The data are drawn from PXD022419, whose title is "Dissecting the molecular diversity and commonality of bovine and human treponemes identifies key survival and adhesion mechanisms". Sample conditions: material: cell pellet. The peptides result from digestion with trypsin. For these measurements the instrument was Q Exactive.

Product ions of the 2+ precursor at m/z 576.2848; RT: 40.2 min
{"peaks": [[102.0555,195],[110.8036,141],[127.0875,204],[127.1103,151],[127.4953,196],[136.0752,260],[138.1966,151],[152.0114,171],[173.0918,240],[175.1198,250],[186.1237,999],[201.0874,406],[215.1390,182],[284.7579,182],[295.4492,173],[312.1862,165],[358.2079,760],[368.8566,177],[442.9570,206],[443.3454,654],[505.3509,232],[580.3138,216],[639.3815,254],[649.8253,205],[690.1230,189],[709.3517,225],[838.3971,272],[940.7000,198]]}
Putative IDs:
  AEIEEIYER, firm
Modifications: none
Monoisotopic mass: 1150.5506 Da
Error: +3.8 ppm
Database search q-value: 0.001
Protein: ABC transporter domain-containing protein (HMPREF9195_01698, A0AA87NQH4)
Position in protein: 273-281
Assigned peaks: 102.0555 = E immonium, 136.0752 = Y immonium, 173.0918 = a2, 175.1198 = y1, 201.0874 = b2, 580.3138 = y4, 709.3517 = y5, 838.3971 = y6